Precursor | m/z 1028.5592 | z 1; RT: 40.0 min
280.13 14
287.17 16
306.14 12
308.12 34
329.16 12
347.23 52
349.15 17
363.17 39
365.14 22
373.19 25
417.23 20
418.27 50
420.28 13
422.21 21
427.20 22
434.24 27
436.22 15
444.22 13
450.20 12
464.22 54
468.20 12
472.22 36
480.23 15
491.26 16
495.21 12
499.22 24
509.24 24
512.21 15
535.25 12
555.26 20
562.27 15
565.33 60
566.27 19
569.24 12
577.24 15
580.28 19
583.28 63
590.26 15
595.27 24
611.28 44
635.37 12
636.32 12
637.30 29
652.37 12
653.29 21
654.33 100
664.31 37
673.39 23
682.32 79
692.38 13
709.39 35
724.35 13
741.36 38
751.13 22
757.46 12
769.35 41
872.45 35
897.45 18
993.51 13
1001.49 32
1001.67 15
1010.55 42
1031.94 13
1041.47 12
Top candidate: GVYGSFASKL 0.99
Modifications: none; Calculated mass: 1027.5338 Da; Bonds covered: 8 of 9
Assignments: a7 654.33; b7 682.32; a6 583.28; y5 565.33; b5 464.22; y3 347.23; y4 418.27; b6 611.28; b8 769.35; a8 741.36; b7-H2O 664.31; y7 709.39; y8 872.45; internal YGS 308.12; internal FASK 434.24; b9 897.45; internal ASK 287.17; a5 436.22; internal SFA 306.14; y6 652.37

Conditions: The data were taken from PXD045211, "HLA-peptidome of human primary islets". Origin (species): Homo sapiens. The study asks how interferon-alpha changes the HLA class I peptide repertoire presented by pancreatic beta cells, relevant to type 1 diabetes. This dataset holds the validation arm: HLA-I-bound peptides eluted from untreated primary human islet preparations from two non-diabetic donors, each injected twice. Sample conditions: material: pancreatic islets; clinical group: non-diabetic donor; treatment: none (untreated); extract: HLA class I-bound peptides (W6/32 immunoprecipitation). Which protease was used? None; the peptides were measured undigested. Spectra from timsTOF SCP.